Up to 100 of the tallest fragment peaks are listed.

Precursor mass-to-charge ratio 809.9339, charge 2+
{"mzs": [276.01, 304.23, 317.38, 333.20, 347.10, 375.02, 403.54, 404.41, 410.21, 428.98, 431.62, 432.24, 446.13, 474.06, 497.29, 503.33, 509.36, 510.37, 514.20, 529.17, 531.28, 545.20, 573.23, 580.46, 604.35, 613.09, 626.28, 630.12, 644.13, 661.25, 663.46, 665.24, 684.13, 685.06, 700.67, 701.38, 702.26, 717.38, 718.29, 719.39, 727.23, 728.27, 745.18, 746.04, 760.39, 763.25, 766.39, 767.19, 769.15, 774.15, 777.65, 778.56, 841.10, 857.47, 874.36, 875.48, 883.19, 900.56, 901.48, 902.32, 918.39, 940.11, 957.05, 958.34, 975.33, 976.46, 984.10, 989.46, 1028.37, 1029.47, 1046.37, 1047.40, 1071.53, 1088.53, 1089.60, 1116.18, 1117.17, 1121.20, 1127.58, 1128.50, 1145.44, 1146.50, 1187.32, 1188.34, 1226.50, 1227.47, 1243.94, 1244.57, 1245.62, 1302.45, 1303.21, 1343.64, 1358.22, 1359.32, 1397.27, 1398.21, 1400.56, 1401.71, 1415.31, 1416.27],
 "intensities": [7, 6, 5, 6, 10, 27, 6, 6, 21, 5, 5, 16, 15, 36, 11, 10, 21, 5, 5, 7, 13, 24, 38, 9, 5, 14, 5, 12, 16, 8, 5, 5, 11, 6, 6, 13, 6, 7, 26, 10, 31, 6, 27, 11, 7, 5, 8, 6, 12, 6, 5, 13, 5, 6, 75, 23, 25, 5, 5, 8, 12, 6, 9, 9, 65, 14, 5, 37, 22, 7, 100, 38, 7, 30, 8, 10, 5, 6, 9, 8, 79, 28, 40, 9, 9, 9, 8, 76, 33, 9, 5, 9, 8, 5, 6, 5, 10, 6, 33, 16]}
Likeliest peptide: AM(+15.99)GVVVATGVNTE(+57.02)IGK 65% or AM(+15.99)GVVVATGVNTEIGK(+57.02) 5%
Positional isomers that this scan does not fully resolve.
Peaks accounted for (top candidate):
- b3, 276.01
- a4, 347.10
- b4, 375.02
- a5, 446.13
- b5, 474.06
- a6, 545.20
- b6 or y11++, 573.23
- b7-H2O, 626.28
- b7, 644.13
- y6, 718.29
- y6 M+1, 719.39
- b8-H2O, 727.23
- b8-H2O M+1, 728.27
- b8, 745.18
- b8 M+1, 746.04
- y8, 874.36
- y8 M+1, 875.48
- y9-NH3, 958.34
- y9, 975.33
- y9 M+1, 976.46
- y10-H2O, 1028.37
- y10-H2O M+1, 1029.47
- y10, 1046.37
- y10 M+1, 1047.40
- y11, 1145.44
- y11 M+1, 1146.50
- y12-H2O, 1226.50
- y12-NH3, 1227.47
- y12, 1244.57
- y12 M+1, 1245.62
- b13, 1302.45
- y13, 1343.64
- y14, 1400.56
- y14 M+1, 1401.71

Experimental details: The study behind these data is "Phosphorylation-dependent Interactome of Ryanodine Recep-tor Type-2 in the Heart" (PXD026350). Organism: Mus musculus. The sample: material: heart ventricle lysate. Proteolysis was carried out with trypsin. Acquisition: CID on LTQ Orbitrap Discovery. Fragments were measured at unit resolution, so match them within 0.5 m/z.